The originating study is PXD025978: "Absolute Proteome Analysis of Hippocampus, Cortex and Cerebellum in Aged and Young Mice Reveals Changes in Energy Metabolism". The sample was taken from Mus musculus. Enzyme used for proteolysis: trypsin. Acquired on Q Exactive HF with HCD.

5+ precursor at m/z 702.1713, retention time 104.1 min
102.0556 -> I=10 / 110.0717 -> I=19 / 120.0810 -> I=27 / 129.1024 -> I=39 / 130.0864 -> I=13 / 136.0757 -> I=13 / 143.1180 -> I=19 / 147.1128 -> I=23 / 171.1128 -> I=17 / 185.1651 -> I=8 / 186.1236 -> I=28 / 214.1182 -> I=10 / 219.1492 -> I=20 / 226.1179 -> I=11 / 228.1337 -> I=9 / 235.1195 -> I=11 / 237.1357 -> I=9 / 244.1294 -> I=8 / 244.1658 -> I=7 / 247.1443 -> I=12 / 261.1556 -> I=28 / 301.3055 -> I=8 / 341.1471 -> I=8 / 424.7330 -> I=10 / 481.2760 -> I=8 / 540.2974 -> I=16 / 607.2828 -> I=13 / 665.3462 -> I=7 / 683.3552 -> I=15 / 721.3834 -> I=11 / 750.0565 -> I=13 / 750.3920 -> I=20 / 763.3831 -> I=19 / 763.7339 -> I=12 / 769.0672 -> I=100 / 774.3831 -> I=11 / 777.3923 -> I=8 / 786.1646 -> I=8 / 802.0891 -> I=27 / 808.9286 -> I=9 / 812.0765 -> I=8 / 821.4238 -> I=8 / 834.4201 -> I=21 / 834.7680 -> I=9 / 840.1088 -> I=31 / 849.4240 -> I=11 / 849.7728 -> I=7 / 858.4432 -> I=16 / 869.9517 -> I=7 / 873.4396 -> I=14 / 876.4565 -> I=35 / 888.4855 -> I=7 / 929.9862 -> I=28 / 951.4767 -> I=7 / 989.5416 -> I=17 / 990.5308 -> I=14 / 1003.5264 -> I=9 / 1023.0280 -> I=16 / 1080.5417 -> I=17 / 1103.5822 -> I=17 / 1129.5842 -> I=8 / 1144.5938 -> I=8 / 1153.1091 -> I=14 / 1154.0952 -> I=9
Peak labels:
147.1128 → y1
261.1556 → y2
540.2974 → y9^2
683.3552 → y17^3
750.0565 → y19^3
769.0672 → y20^3
802.0891 → y21^3
840.1088 → y22^3
171.1128 → b2
876.4565 → b9
989.5416 → b10
1103.5822 → b11
129.1024 → y1-18
130.0864 → y1-17
244.1294 → y2-17
1144.5938 → y20-17^2
858.4432 → b9-18
665.3462 → b14-17^2
143.1180 → a2
186.1236 → internal-NV-28
214.1182 → internal-NV
228.1337 → internal-IN
235.1195 → internal-PH
607.2828 → internal-PHN[+0.9840]GSL
102.0556 → imm E
110.0717 → imm H
136.0757 → imm Y
750.3920 → y19^3 isotope
Candidate: GLVPHN[+0.9840]GSLINVGSLLQRAEQQDSGRLYLENK, likely, 80%
Neutral mass: 3505.820 Da